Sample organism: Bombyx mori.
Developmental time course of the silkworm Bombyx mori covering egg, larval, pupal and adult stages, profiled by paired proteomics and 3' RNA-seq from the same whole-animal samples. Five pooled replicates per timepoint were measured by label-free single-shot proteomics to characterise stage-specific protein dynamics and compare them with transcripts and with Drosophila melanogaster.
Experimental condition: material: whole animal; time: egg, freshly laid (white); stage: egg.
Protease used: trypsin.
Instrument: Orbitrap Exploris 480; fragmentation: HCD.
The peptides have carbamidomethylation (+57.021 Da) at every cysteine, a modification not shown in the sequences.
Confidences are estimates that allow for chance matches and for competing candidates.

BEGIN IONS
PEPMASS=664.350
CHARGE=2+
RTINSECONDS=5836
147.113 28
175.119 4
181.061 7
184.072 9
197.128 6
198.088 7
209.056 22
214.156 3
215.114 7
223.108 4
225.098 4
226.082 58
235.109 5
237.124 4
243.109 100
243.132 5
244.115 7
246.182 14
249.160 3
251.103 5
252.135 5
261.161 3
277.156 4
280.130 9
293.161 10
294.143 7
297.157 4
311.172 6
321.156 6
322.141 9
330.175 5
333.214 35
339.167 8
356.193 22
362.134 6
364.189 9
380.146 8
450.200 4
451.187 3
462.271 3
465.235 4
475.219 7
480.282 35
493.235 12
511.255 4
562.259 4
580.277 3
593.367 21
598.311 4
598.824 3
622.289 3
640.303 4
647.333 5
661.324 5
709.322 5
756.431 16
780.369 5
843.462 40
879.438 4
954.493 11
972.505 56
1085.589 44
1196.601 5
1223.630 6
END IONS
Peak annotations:
147.113	y1
215.114	a2
223.108	int SY-CO
225.098	b2-H2O
226.082	b2-NH3
235.109	int FS
243.109	b2
246.182	y2
249.160	int YL-CO
251.103	int SY
261.161	int LF
277.156	int YL
333.214	y3
339.167	b3-NH3
356.193	b3
362.134	int ESY-H2O
364.189	int SYL
380.146	int ESY
462.271	y4-H2O
480.282	y4
511.255	int SYLF
593.367	y5
756.431	y6
843.462	y7
954.493	y8-H2O
972.505	y8
1085.589	y9
Candidates, best first:
1) NQLESYLFSVK, probability 99%
Modifications: none
Molecular formula: C61H94N14O19
Intensity explained: 72%
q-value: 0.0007
Measured neutral mass: 1326.685 Da